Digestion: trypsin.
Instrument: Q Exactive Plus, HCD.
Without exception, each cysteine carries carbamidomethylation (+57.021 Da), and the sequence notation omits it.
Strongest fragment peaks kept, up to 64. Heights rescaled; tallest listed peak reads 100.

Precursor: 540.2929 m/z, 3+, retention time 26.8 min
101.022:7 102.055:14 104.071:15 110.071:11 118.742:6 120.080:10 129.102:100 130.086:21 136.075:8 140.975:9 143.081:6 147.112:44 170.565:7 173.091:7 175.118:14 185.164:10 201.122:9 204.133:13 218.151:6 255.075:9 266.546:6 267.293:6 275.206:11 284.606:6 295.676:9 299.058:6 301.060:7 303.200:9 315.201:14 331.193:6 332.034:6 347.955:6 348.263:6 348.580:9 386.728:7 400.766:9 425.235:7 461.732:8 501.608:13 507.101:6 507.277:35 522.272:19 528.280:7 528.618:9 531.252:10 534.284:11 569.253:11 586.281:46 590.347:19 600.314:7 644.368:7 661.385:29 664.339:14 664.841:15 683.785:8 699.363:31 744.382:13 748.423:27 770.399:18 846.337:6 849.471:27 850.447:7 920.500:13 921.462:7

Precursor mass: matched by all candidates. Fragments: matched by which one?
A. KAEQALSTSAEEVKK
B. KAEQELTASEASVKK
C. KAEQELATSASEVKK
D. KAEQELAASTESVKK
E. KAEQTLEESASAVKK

KAEQELATSASEVKK, choice C.

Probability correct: 99%
Annotation: y1 at 147.112, y2 at 275.206, y5 at 590.347, y5++ at 295.676, y6 at 661.385, y6++ at 331.193, y7 at 748.423, y8 at 849.471, y8++ at 425.235, y9 at 920.500, b5 at 586.281, b6 at 699.363, b7 at 770.399, y1-H2O at 129.102, y1-NH3 at 130.086, b5-NH3 at 569.253, precursor-H2O+++ at 534.284, imm(E) at 102.055